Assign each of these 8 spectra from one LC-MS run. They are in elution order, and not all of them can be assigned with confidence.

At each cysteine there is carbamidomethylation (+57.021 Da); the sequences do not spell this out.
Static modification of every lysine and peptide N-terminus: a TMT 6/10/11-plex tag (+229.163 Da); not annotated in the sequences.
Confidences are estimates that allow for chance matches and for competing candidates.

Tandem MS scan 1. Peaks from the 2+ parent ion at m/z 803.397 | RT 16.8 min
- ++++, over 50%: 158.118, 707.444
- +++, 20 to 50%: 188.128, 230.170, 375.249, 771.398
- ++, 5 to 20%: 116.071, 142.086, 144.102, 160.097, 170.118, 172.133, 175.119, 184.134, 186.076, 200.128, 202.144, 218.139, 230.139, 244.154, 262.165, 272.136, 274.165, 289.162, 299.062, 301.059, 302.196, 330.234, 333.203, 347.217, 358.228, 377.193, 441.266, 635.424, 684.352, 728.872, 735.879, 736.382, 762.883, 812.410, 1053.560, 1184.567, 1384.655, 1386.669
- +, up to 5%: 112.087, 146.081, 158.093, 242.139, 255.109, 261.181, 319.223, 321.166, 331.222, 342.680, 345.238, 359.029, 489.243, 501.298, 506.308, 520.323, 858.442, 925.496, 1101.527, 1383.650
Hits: {"QM(+15.99)NEQLQAENR": 0.90}
Fragment ions:
y1	175.119
y2	289.162
y4	489.243
y7	858.442
y9	1101.527
b1	358.228
y1-NH3	158.093
y2-NH3	272.136
y10-CH4SO	1184.567
b2-CH4SO	441.266
b4-CH4SO	684.352
b5-CH4SO	812.410
b6-CH4SO	925.496
a1	330.234
p-CH4SO 2+	771.398
Imm-R-NH3	112.087
intact tag	230.170

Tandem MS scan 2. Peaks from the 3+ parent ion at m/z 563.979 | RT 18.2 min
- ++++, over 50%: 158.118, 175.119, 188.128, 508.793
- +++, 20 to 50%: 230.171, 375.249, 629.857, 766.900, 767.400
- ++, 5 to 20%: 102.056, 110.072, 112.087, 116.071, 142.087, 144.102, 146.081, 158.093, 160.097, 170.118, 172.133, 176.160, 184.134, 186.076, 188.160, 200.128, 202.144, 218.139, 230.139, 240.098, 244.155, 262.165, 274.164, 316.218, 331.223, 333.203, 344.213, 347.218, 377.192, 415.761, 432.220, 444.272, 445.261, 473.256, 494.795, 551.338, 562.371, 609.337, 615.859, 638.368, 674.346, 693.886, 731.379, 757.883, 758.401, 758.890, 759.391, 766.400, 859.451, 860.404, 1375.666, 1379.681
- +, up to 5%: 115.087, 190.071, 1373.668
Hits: {"NEKGEIEQER": 0.99}
Fragment ions:
y1	175.119
y3	432.220
y5	674.346
y7	860.404
y8 2+	609.337
b1	344.213
b2	473.256
b3 2+	415.761
b4 2+	444.272
b5 2+	508.793
b7 2+	629.857
b8 2+	693.886
b9 2+	758.401
y1-NH3	158.093
a1	316.218
a2	445.261
Imm-E	102.056
Imm-R-NH3	112.087
intact tag	230.171

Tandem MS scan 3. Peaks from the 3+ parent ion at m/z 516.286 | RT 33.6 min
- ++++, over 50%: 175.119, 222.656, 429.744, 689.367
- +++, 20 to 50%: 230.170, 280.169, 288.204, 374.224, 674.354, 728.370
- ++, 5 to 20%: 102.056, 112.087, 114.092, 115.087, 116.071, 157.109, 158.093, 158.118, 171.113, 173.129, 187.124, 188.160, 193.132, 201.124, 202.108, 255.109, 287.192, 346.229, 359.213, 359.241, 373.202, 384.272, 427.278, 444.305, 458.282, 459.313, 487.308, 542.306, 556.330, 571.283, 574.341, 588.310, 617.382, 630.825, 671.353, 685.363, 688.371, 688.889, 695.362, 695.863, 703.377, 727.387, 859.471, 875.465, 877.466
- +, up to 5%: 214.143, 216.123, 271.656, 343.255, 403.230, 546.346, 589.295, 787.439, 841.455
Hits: {"GSLSDLGEDRLR": 0.99}
Fragment ions:
y1	175.119
y2	288.204
y3	444.305
y3 2+	222.656
y4 2+	280.169
y5	688.371
y6 2+	373.202
y7 2+	429.744
y11 2+	630.825
b1	287.192
b2	374.224
b3	487.308
b4	574.341
b5	689.367
b7	859.471
y1-H2O	157.109
y1-NH3	158.093
y3-NH3	427.278
y3-NH3 2+	214.143
y4-NH3	542.306
y4-NH3 2+	271.656
y6-H2O	727.387
y6-NH3	728.370
b4-H2O	556.330
b5-H2O	671.353
b7-H2O	841.455
a2	346.229
a3	459.313
a4	546.346
int. LG	171.113
int. SL-CO	173.129
int. SL	201.124
Imm-E	102.056
Imm-R-NH3	112.087
intact tag	230.170

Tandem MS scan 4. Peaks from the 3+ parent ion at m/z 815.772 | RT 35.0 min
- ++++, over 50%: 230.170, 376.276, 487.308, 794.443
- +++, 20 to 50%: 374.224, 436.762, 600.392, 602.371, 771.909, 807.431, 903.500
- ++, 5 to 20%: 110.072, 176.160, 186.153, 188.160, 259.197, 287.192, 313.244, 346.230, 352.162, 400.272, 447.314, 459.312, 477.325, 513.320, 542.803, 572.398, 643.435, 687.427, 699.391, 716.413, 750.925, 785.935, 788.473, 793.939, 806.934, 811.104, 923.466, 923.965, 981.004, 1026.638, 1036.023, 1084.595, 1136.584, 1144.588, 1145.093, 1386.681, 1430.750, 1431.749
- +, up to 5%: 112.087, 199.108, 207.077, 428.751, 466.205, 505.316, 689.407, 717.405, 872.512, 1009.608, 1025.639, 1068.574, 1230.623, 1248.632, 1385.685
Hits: {"GSLISTDSGNSLPDRNPEK": 0.99}
Fragment ions:
y1	376.276
y2	505.316
y3	602.371
y4	716.413
y5	872.512
y5 2+	436.762
y7	1084.595
y7 2+	542.803
y12 2+	771.909
y15 2+	923.466
b1	287.192
b2	374.224
b3	487.308
b4	600.392
b5	687.427
b6	788.473
b7	903.500
b11	1248.632
y4-NH3	699.391
b11-H2O	1230.623
a1	259.197
a2	346.230
a3	459.312
a4	572.398
Imm-R-NH3	112.087
intact tag	230.170

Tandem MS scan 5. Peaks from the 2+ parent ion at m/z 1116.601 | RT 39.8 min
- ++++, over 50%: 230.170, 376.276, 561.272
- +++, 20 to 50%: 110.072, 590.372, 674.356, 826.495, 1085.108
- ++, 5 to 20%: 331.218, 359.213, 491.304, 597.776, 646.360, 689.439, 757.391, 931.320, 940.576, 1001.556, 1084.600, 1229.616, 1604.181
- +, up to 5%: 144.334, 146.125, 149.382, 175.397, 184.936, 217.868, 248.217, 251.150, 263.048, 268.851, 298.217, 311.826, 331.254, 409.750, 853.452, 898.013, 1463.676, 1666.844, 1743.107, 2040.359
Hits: {"ESDIM(+15.99)TTNGVIHVVDK": 0.99}
Fragment ions:
y1	376.276
y2	491.304
y3	590.372
y4	689.439
y5	826.495
b1	359.213
b3	561.272
b4	674.356
b5-CH4SO	757.391
b10-CH4SO	1229.616
a1	331.218
a4	646.360
p-CH4SO 2+	1084.600
int. IH	251.150
Imm-H	110.072
intact tag	230.170
p-CH4SO 2+ iso1	1085.108

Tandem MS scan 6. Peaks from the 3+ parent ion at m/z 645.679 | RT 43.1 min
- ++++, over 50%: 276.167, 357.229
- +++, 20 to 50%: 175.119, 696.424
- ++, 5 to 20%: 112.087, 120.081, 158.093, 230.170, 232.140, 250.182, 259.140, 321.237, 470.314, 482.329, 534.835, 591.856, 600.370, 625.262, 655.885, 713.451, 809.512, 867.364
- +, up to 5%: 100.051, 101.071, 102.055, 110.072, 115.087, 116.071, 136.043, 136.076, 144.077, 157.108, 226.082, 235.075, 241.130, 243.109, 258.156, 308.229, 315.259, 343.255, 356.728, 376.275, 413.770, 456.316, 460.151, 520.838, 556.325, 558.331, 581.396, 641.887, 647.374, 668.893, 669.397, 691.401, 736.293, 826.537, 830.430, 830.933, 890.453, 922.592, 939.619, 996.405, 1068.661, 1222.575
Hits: {"IRVDTLENQVM(+15.99)DTR": 0.70, "IRVDLTENQVM(+15.99)DTR": 0.15}
The peaks leave doubt about the order of one residue pair.
Fragment ions for the leading candidate:
y1	175.119
y2	276.167
y10	1222.575
b1	343.255
b2 2+	250.182
b4	713.451
b4 2+	357.229
b12 2+	830.430
y1-H2O	157.108
y1-NH3	158.093
y2-H2O	258.156
y2-NH3	259.140
b2-NH3	482.329
b3-NH3	581.396
b4-NH3	696.424
a1	315.259
int. NQ	243.109
Imm-Q	101.071
Imm-E	102.055
Imm-R-NH3	112.087
intact tag	230.170
b12 2+ iso1	830.933

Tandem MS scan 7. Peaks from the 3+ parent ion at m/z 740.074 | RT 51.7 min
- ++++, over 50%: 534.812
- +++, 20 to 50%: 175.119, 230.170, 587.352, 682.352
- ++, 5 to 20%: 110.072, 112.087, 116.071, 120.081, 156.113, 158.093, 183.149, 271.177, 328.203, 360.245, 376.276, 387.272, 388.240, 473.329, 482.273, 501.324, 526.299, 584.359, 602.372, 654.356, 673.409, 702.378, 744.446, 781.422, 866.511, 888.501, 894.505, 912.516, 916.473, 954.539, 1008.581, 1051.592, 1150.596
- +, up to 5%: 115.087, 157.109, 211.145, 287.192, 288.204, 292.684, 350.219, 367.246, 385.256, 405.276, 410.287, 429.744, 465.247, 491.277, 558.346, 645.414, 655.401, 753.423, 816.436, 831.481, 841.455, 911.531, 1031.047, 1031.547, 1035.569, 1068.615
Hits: {"GTITAASGFDPLRDAEVLR": 0.99}
Fragment ions:
y1	175.119
y2	288.204
y3	387.272
y5	587.352
y6	702.378
y7 2+	429.744
y9	1068.615
y9 2+	534.812
b1	287.192
b2	388.240
b3	501.324
b4	602.372
b5	673.409
b6	744.446
b7	831.481
b8	888.501
b9	1035.569
b10	1150.596
b14 2+	816.436
b16 2+	916.473
y1-H2O	157.109
y1-NH3	158.093
y2-NH3	271.177
y7-NH3	841.455
y8-NH3	954.539
y9-NH3	1051.592
y9-NH3 2+	526.299
b4-H2O	584.359
b5-H2O	655.401
a2	360.245
a3	473.329
a5	645.414
int. PL-CO	183.149
int. PL	211.145
int. PLR	367.246
int. DPLR	482.273
int. PLRDAE	682.352
Imm-R-NH3	112.087
Imm-F	120.081
intact tag	230.170

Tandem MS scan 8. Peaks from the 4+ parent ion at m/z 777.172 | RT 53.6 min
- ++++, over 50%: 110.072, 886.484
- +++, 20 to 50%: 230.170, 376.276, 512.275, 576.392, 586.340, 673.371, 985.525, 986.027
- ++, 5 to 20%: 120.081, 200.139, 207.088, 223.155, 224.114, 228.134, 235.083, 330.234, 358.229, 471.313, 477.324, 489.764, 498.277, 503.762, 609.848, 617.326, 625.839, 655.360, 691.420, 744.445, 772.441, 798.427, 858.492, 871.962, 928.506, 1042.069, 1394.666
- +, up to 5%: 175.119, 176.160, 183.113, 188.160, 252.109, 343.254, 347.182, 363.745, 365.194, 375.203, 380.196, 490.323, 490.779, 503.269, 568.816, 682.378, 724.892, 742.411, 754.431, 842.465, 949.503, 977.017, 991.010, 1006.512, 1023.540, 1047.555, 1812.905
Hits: {"QIDSVNHINLFFTELREEDVTK": 0.99}
Fragment ions:
y1	376.276
y2	477.324
y3	576.392
y4	691.420
y6	949.503
y8 2+	609.848
y10 2+	724.892
y11 2+	798.427
y12 2+	871.962
y13 2+	928.506
y14 2+	985.525
y15 2+	1042.069
b1	358.229
b2	471.313
b3	586.340
b4	673.371
b5	772.441
b6	886.484
b7	1023.540
b7 2+	512.275
b8 2+	568.816
b9 2+	625.839
b10 2+	682.378
y14-NH3 2+	977.017
b4-H2O	655.360
b5-H2O	754.431
b7-NH3	1006.512
b7-H2O 2+	503.269
b7-NH3 2+	503.762
b9-NH3 2+	617.326
a1	330.234
a5	744.445
a6	858.492
int. IN-CO	200.139
int. NH-CO	224.114
int. IN	228.134
int. NH	252.109
int. NHI	365.194
int. NLF	375.203
Imm-H	110.072
Imm-F	120.081
intact tag	230.170
y14 2+ iso1	986.027

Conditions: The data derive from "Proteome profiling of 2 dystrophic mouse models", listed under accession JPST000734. This one is from Mus musculus. The sample: strain: C57BL/6 background; material: tibialis anterior muscle; health: mixed: healthy and Duchenne muscular dystrophy models; time: 80 weeks of age; multiplexed genotypes: wild type, mdx, mdx52 (3 mice each); fraction: IEF fraction 49. Proteins were subjected to digestion with trypsin. Instrument: Q Exactive; fragmentation: HCD.